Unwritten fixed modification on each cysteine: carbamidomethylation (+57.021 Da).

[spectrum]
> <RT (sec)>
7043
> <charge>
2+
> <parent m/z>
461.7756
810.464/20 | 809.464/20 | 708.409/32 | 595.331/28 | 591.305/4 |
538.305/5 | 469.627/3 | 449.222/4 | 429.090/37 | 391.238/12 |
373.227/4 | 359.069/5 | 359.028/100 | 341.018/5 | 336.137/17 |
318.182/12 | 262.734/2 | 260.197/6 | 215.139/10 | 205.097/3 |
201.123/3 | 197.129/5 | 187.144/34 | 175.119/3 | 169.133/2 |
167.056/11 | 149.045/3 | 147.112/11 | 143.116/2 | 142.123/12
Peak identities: 147.11 y1+ +K, 260.20 y2+ +L, 391.24 y3+ +M, 538.31 y4+ +F, 595.33 y5+ +G, 708.41 y6+ +I, 809.46 y7+ +T, 215.14 b2+ +IT, 373.23 y3-H2O+, 197.13 b2-H2O+, 187.14 a2+, 318.18 IGF internal, 336.14 GFM internal, 449.22 IGFM internal, 810.46 y7+ isotope
Potential peptides:
1. ITIGFMLK | confident, 99%
Modifications: none
Calculated mass: 921.5358 Da
Mass error: +1.0 ppm
Intensity explained: 53%
Cleavages seen: 7 of 7
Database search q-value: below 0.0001
From protein: MFS transporter (B9G79_08365, A0A1Z3N804)
Position in protein: 274-281
Taxon: Bdellovibrio bacteriovorus
Measured neutral mass: 921.537 Da
Residues whose order the peaks leave open: none

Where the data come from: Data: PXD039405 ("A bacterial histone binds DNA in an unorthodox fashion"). Sample details: organism: Bdellovibrio bacteriovorus; material: cells; extract: whole cell extract; method: Q Exactive, HCD, 120 min gradient. The protease used was trypsin. Note that fragmentation was by HCD.